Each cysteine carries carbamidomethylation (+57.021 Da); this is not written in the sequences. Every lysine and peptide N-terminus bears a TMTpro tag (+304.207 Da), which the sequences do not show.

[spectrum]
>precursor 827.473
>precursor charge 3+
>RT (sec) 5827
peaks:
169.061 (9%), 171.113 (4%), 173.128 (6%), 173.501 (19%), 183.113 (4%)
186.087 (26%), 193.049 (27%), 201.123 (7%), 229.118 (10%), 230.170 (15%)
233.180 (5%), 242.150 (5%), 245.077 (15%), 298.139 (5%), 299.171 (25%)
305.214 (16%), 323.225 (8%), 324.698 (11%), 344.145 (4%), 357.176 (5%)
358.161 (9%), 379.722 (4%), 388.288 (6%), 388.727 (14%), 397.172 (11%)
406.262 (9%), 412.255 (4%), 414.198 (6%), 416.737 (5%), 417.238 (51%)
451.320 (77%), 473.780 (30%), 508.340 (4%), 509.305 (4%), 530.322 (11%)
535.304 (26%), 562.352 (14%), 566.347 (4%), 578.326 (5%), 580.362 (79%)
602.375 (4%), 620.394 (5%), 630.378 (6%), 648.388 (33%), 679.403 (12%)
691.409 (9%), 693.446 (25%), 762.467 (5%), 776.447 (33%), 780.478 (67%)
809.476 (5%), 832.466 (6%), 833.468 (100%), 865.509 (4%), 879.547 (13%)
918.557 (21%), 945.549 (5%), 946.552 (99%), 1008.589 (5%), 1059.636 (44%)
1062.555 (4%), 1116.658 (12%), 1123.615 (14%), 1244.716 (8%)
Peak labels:
| m/z | ion |
|---|---|
| 171.113 | internal GL |
| 173.128 | internal SL-CO |
| 183.113 | internal SL-H2O |
| 186.087 | internal QG |
| 201.123 | internal SL |
| 229.118 | internal LD |
| 242.150 | internal LQ |
| 245.077 | internal DE |
| 299.171 | internal LQG |
| 305.214 | intact tag |
| 344.145 | internal DEV |
| 357.176 | internal QLD |
| 358.161 | internal LDE |
| 406.262 | b1 |
| 412.255 | internal LQGL |
| 414.198 | internal GQLD |
| 451.320 | y1 |
| 535.304 | b2 |
| 562.352 | y2-H2O |
| 580.362 | y2 |
| 620.394 | a3 |
| 630.378 | b3-H2O |
| 648.388 | b3 |
| 693.446 | y3 |
| 762.467 | y4-H2O |
| 776.447 | b4 |
| 780.478 | y4 |
| 833.468 | b5 |
| 879.547 | y5 |
| 918.557 | a6 |
| 946.552 | b6 |
| 1008.589 | y6 |
| 1059.636 | b7 |
| 1116.658 | b8 |
| 1123.615 | y7 |
| 1244.716 | b9 |
Peptide call: TELQGLIGQLDEVSLEK (confident)
PTMs: only the fixed ones | Calculated mass: 2479.4031 Da | Intensity explained: 74% | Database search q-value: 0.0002 | Taxon: Rattus norvegicus | Neutral mass: 2479.397 Da | Order taken from the database: none

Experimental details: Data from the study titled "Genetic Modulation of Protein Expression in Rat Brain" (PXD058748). Biological source: Rattus norvegicus. Proteins were subjected to digestion with trypsin. Note that the data were acquired on Orbitrap Fusion with HCD fragmentation.